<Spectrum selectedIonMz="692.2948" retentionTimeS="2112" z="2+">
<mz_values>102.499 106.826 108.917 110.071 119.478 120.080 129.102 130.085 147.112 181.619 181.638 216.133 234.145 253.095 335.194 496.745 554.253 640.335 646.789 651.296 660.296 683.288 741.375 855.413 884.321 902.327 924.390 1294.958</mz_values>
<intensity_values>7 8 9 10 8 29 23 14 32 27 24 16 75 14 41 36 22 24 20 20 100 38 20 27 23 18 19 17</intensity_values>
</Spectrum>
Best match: M[Oxidation]EDHNTGTFTSK, probability 99%
Molecular formula: C56H86N16O23S
Bond coverage: 9 of 11
Specificity: one end was not made by the enzyme
Residues the ladder does not order: M1-E2, G7-T8
Interpreted peaks: 110.071 immonium H; 120.080 immonium F; 129.102 y1-H2O; 130.085 y1-NH3; 147.112 y1; 216.133 y2-H2O; 234.145 y2; 335.194 y3; 496.745 y9++; 554.253 y10++; 640.335 y6; 660.296 prec-CH4SO++; 683.288 prec-H2O++; 741.375 y7; 855.413 y8; 884.321 b8-H2O; 902.327 b8

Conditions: The sample under study is from Arabidopsis thaliana. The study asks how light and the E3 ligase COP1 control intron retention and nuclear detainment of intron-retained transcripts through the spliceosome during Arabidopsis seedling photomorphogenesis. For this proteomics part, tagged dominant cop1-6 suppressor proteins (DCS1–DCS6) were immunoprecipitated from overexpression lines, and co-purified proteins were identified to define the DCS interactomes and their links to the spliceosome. Protein cleavage by trypsin. Acquired on Orbitrap Fusion with HCD.